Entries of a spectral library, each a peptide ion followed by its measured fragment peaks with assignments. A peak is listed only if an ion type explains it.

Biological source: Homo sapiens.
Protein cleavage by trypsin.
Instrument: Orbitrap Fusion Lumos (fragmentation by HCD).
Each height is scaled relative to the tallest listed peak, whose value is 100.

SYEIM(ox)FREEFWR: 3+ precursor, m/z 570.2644
159.091,3 = imm W / 175.119,7 = y1 / 223.107,88 = a2 / 251.102,12 = b2 / 265.118,3 = int YE-CO / 293.113,2 = int YE
380.145,4 = b3 / 508.266,3 = y3 / 535.263,5 = y7++ / 576.782,6 = y8-CH4SO++ / 608.781,14 = y8++ / 633.323,22 = y9-CH4SO++
665.322,39 = y9++ / 697.844,72 = y10-CH4SO++ / 720.838,11 = y10-H2O++ / 729.844,100 = y10++ / 779.376,7 = y11-CH4SO++ / 811.374,9 = y11++
1052.492,2 = y7-NH3
Confidence: high, 99%

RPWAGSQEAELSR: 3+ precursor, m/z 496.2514
173.092,6 = int EA-CO / 175.119,26 = y1 / 201.087,9 = int EA / 216.098,6 = int SQ / 245.124,6 = y2-NH3 / 254.161,21 = b2
262.151,23 = y2 / 284.653,6 = b5++ / 319.164,8 = b6-H2O++ / 328.169,9 = b6++ / 375.235,49 = y3 / 383.193,12 = b7-H2O++
392.198,7 = b7++ / 407.706,11 = y7-H2O++ / 440.240,13 = b3 / 456.719,17 = b8++ / 483.282,7 = a4 / 486.267,9 = y4-H2O
504.277,72 = y4 / 511.277,23 = b4 / 568.298,49 = b5 / 575.314,100 = y5 / 627.336,6 = a6 / 637.320,26 = b6-H2O
655.330,35 = b6 / 686.346,13 = y6-H2O / 704.356,71 = y6 / 755.393,10 = a7 / 783.388,52 = b7 / 815.388,16 = y7-NH3
832.414,7 = y7 / 884.435,6 = a8 / 912.430,25 = b8 / 983.466,6 = b9
Confidence: high, 99%

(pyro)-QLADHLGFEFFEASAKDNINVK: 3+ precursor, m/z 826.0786
197.128,7 = a2 / 200.139,9 = int AK / 228.134,8 = int NI / 246.181,18 = y2 / 277.118,21 = int FE / 360.224,17 = y3
494.774,12 = y9++ / 520.251,32 = a5 / 530.293,20 = y10++ / 548.246,70 = b5 / 587.351,18 = y5 / 594.814,8 = y11++
633.335,16 = a6 / 661.330,40 = b6 / 668.348,10 = y12++ / 702.377,35 = y6 / 718.351,21 = b7 / 741.882,12 = y13++
820.072,14 = p-H2O+++ / 820.406,33 = p-NH3+++ / 830.472,28 = y7 / 837.424,8 = a8 / 865.419,28 = b8 / 901.509,27 = y8
908.448,45 = y16++ / 945.439,10 = b17++ / 964.990,24 = y17++ / 988.541,53 = y9 / 994.461,94 = b9 / 1002.459,18 = b18++
1059.578,37 = y10 / 1113.535,10 = a10 / 1116.021,12 = b20++ / 1116.523,19 = b20++ isotope / 1141.530,100 = b10 / 1170.610,8 = y11-H2O
1188.620,27 = y11 / 1288.597,36 = b11 / 1335.691,14 = y12 / 1417.640,36 = b12 / 1488.677,15 = b13 / 1628.738,7 = b15-H2O
1646.750,8 = b15
Confidence: high, 99%

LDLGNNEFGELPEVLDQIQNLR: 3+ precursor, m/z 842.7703
175.119,16 = y1 / 187.071,5 = int GE / 199.107,18 = int PE-CO / 201.123,6 = a2 / 227.102,62 = int PE / 229.118,8 = b2
244.092,8 = int NE / 288.203,14 = y2 / 326.171,32 = int PEV / 340.186,5 = int ELP / 357.176,7 = int LDQ / 402.245,22 = y3
439.254,6 = int LPEV / 530.304,47 = y4 / 554.281,14 = int PEVLD / 627.308,5 = b6 / 643.387,32 = y5 / 653.857,5 = y11-H2O++
654.352,7 = y11-NH3++ / 662.863,29 = y11++ / 682.339,7 = int PEVLDQ / 739.324,6 = b7-NH3 / 754.420,12 = y6-NH3 / 756.351,12 = b7
771.446,49 = y6 / 869.447,9 = y7-NH3 / 886.392,5 = b8-NH3 / 886.472,100 = y7 / 903.418,8 = b8 / 943.415,4 = b9-NH3
960.440,4 = b9 / 982.531,5 = y8-NH3 / 999.556,78 = y8 / 1071.470,8 = b10-H2O / 1072.459,16 = b10-NH3 / 1089.482,33 = b10
1098.624,29 = y9 / 1184.554,8 = b11-H2O / 1185.543,19 = b11-NH3 / 1202.565,33 = b11 / 1227.665,14 = y10 / 1324.718,54 = y11
1428.660,12 = b13
Confidence: fairly high, 90%

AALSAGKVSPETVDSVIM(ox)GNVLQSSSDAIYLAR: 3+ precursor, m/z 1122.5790
175.119,15 = y1 / 246.156,16 = y2 / 256.165,7 = b3 / 261.126,6 = int IM(ox) / 271.140,6 = int GNV / 319.107,7 = int M(ox)GN
343.197,8 = b4 / 359.240,20 = y3 / 396.224,5 = b5-H2O / 414.234,6 = b5 / 418.175,8 = int M(ox)GNV / 432.190,6 = int IM(ox)GN
522.303,47 = y4 / 542.245,7 = int PETVD / 547.795,7 = b12-H2O++ / 597.329,8 = b13-H2O++ / 599.350,8 = b7 / 629.277,6 = int PETVDS
635.387,11 = y5 / 663.848,6 = b14++ / 698.359,15 = b15-H2O++ / 698.419,27 = b8 / 706.424,26 = y6 / 707.364,6 = b15++
747.893,11 = b16-H2O++ / 767.440,6 = b9-H2O / 785.451,39 = b9 / 821.450,11 = y7 / 908.482,17 = y8 / 995.515,33 = y9
1011.545,12 = b11 / 1022.024,16 = b21++ / 1082.546,88 = y10 / 1112.593,13 = b12 / 1192.595,8 = y11-H2O / 1193.581,16 = y11-NH3
1210.604,66 = y11 / 1211.664,7 = b13 / 1323.688,100 = y12 / 1326.688,13 = b14 / 1395.710,9 = b15-H2O / 1413.721,6 = b15
1422.756,21 = y13 / 1494.777,9 = b16-H2O / 1512.787,20 = b16 / 1536.798,8 = y14 / 1576.795,5 = y15-NH3 / 1593.820,34 = y15
1625.872,15 = b17 / 1676.856,9 = y16-CH4SO / 1740.856,14 = y16 / 1789.940,5 = y17-CH4SO / 1853.940,6 = y17
Confidence: high, 99%